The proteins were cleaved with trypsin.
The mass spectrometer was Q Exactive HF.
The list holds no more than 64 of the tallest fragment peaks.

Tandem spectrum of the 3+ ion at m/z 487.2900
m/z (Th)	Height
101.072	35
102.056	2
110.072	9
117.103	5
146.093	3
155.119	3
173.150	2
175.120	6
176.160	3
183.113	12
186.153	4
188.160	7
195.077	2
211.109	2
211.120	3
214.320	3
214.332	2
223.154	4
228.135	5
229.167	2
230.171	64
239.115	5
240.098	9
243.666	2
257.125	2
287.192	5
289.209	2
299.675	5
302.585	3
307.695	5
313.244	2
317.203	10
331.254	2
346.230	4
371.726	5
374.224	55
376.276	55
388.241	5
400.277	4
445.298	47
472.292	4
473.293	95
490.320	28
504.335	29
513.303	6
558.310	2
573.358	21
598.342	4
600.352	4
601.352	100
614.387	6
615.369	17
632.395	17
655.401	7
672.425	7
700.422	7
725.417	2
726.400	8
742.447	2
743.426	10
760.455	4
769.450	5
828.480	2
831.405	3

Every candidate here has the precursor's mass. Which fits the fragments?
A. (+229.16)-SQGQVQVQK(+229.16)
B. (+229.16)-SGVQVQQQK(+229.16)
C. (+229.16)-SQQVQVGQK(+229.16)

Option B. The b and y ions that match come to 3 for A, 10 for B and 3 for C.

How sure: fairly confident, 90%
Peak labels:
y1 376.276
y2 504.335
y3 632.395
y4 760.455
b1 317.203
b2 374.224
b3 473.293
b4 601.352
b5 700.422
b6 828.480
y3-H2O 614.387
y3-NH3 615.369
y4-H2O 742.447
y4-NH3 743.426
a1 289.209
a2 346.230
a3 445.298
a4 573.358
a5 672.425
int VQ 228.135
int QQ 257.125
imm. Q 101.072
intact tag 230.171